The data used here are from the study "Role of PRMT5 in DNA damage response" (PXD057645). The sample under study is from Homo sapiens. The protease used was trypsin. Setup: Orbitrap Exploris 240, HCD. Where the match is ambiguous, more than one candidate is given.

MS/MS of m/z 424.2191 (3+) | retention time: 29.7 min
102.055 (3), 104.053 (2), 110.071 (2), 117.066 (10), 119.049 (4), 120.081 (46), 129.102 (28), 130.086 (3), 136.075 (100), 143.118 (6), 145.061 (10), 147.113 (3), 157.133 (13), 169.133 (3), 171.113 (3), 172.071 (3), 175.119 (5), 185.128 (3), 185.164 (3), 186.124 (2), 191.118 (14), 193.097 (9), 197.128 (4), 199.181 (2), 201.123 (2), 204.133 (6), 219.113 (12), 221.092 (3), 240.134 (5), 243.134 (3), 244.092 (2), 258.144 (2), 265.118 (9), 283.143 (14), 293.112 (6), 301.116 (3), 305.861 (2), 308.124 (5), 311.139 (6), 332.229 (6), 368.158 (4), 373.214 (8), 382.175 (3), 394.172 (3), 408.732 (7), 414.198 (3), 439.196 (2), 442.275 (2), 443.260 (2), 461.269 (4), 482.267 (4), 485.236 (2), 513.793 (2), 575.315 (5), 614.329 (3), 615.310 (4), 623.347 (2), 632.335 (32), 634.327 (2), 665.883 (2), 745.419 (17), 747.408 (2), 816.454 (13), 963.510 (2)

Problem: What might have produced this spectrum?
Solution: SGYFALGNEKGK
Confidence: 0.99

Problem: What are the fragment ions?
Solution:
102.055 immonium E
117.066 a2
120.081 immonium F
129.102 y1-H2O
130.086 y1-NH3
136.075 immonium Y
143.118 int. LG-CO
145.061 b2
147.113 y1
157.133 int. AL-CO
171.113 int. LG
172.071 int. GN
185.128 int. AL
186.124 y2-H2O
191.118 int. FA-CO
193.097 int. GY-CO
204.133 y2
219.113 int. FA
221.092 int. GY
240.134 int. EK-H2O
244.092 int. NE
258.144 int. EK
283.143 int. YF-CO
301.116 int. GNE
308.124 b3
311.139 int. YF
332.229 y3
368.158 int. GYF
373.214 y7++
382.175 int. YFA
408.732 y8++
414.198 int. LGNE
439.196 int. GYFA
443.260 y4-H2O
461.269 y4
482.267 y9++
575.315 y5
614.329 y6-H2O
615.310 y6-NH3
632.335 y6
745.419 y7
816.454 y8

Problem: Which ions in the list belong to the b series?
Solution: b2 and b3.

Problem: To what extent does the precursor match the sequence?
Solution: Against the calculated m/z of 424.2191, the error is +0.1 ppm.

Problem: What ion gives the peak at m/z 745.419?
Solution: m/z 745.419: y7, the last 7 residues (LGNEKGK), charge 1+.